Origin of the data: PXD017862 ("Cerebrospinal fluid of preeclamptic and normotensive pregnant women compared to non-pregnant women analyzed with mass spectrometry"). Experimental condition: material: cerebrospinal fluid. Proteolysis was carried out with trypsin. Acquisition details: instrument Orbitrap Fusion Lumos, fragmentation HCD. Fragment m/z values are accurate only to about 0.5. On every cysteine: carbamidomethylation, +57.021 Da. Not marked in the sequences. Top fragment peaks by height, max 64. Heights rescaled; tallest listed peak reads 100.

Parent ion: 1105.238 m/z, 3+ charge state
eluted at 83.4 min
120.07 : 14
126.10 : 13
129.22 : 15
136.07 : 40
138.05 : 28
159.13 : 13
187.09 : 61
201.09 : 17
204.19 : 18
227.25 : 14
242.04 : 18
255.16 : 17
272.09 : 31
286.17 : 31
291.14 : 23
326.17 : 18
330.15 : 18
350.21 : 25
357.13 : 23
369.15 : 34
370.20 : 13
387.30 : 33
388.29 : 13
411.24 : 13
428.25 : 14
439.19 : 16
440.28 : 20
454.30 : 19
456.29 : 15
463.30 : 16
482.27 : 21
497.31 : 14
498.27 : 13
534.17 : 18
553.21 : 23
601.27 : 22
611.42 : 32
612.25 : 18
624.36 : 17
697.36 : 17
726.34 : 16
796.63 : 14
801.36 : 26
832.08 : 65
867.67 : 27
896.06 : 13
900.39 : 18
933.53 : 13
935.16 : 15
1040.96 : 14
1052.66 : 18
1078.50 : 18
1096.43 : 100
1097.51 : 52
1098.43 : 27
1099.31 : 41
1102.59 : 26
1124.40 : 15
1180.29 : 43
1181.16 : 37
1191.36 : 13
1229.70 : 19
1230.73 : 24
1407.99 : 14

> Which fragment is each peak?
1096.43 -> y10, 832.08 -> y15^2, 187.09 -> b2, 1097.51 -> y10 iso1, 1180.29 -> y21^2, 1099.31 -> precursor-18^3, 136.07 -> immonium Y, 369.15 -> b4-18, 387.30 -> b4, 286.17 -> b3, 867.67 -> y16^2, 801.36 -> y7, 291.14 -> y3, 601.27 -> y5, 482.27 -> b5-18, 454.30 -> y4, 1229.70 -> y22^2, 1078.50 -> y10-18, 900.39 -> y8, 726.34 -> y13^2 or b8-17, 120.07 -> immonium F, 1407.99 -> y26^2, 1040.96 -> y19^2, 159.13 -> a2

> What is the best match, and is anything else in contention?
DAVTLDAGLVYDAYLAPNNLKPVVAEFYGSK [99%]

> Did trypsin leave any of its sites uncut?
No missed sites.

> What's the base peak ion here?
The ion observed at m/z 1096.43 is y10. It represents the last 10 residues (PVVAEFYGSK), charge 1+.